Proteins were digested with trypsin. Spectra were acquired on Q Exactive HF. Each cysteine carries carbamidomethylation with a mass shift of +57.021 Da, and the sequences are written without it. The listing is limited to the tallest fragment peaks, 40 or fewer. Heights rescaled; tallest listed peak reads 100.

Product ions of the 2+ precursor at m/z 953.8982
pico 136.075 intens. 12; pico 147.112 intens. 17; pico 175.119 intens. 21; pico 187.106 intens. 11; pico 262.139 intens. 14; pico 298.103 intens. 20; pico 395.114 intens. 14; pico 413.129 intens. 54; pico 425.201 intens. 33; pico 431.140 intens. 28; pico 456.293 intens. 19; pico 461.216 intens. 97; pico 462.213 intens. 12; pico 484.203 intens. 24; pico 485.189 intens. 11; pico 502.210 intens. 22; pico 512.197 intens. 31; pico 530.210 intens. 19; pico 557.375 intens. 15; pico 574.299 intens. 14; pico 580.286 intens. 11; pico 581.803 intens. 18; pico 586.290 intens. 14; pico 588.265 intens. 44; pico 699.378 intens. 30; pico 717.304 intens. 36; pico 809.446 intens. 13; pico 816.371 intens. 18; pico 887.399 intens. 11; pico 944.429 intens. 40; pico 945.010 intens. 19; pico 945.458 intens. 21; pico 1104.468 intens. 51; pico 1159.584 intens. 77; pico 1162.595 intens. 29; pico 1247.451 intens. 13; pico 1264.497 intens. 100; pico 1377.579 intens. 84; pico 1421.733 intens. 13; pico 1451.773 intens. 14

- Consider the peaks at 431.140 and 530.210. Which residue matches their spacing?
  Taking the difference yields 99.070, in agreement with valine (V), residue mass 99.068.

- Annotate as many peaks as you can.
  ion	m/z
y_1	147.112
y_2	262.139
y_3	425.201
y_4	588.265
y_5	717.304
y_6	816.371
y_7	887.399
y_8	944.429
y_9	1104.468
y_10	1264.497
y_11	1377.579
b_4	431.140
b_5	530.210
y_10-NH3	1247.451
b_3-H2O	298.103
b_4-H2O	413.129
b_5-H2O	512.197
a_5	502.210
imm Y	136.075

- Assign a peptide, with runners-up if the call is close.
  EGEDVLCCGAVEYYDK (confidence 0.99)

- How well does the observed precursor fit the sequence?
  The calculated value is m/z 953.8953, and the resulting error is +3.0 ppm.